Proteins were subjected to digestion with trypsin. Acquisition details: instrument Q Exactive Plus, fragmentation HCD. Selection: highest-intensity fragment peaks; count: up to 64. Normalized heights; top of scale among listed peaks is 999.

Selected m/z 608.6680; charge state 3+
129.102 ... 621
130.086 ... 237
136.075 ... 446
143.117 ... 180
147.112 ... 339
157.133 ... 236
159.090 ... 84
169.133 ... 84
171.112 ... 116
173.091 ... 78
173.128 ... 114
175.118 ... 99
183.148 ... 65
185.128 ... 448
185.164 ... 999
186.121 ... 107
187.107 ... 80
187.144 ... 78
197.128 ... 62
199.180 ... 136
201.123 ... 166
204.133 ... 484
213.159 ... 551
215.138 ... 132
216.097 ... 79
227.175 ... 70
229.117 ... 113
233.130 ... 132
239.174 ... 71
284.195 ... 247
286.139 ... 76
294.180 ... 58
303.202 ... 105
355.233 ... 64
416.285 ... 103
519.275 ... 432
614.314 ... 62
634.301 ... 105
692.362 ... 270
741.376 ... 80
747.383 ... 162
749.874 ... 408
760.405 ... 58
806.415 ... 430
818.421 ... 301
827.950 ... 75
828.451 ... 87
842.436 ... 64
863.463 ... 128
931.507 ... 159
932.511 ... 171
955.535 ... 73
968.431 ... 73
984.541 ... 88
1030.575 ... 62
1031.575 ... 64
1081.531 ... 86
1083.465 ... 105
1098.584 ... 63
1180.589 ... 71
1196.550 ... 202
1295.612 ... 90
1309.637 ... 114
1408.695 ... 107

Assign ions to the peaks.
ion	m/z
a2	185.164
y1-H2O	129.102
b2	213.159
y2	204.133
y15(2+)	806.415
y14(2+)	749.874
y1	147.112
y13(2+)	692.362
y1-NH3	130.086
b13	1408.695
y2-H2O	186.121
y3	303.202
y4	416.285
y9	984.541
y2-NH3	187.107
LDG internal	286.139
y10	1098.584
y11(2+)	614.314

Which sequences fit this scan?
VLLDGVQ(+0.98)NPRAEDLVGK
P(correct): 95%
Runners-up: none

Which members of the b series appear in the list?
b2 and b13.

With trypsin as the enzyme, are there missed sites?
It contains 1, located after R10.

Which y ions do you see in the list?
y1, y2, y3, y4, y9, y10, y11, y13, y14 and y15.